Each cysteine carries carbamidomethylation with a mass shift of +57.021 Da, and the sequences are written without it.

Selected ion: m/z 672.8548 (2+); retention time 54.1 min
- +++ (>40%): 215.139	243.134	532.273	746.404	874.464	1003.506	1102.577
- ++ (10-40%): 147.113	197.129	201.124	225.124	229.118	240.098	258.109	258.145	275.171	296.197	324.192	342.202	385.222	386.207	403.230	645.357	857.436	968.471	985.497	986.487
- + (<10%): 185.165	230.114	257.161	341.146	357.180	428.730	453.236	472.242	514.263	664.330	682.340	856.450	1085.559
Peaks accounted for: 147.113 -> y1 | 275.171 -> y2 | 403.230 -> y3 | 532.273 -> y4 | 645.357 -> y5 | 746.404 -> y6 | 874.464 -> y7 | 1003.506 -> y8 | 1102.577 -> y9 | 243.134 -> b2 | 342.202 -> b3 | 257.161 -> y2-18 | 258.145 -> y2-17 | 385.222 -> y3-18 | 386.207 -> y3-17 | 514.263 -> y4-18 | 856.450 -> y7-18 | 857.436 -> y7-17 | 428.730 -> y7-18^2 | 985.497 -> y8-18 | 986.487 -> y8-17 | 225.124 -> b2-18 | 324.192 -> b3-18 | 453.236 -> b4-18 | 682.340 -> b6-18 | 215.139 -> a2 | 201.124 -> int(VE-28) | 229.118 -> int(VE) | 230.114 -> int(QT) | 240.098 -> int(EQ-18) | 258.109 -> int(EQ) | 472.242 -> int(EQTI)
Best hit: ELVEQTIEQQK
Reliability: confident, 99%
Formula: C57H97N15O22
Explained intensity: 92%
Source protein: CAHS16 (RvY_18645-1, A0A1D1W6J1)
Location: 153-163
Protein's organism: Ramazzottius varieornatus
Order not fixed by the main ion series: E1-L2

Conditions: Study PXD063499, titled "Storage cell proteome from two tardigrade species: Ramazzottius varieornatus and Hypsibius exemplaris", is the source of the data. Organisms in this study: Ramazzottius varieornatus and Hypsibius exemplaris. Recorded for this sample: material: storage cells; treatment: starved 48 h. Proteolysis: trypsin. Instrument and fragmentation method: Orbitrap Exploris 480, HCD.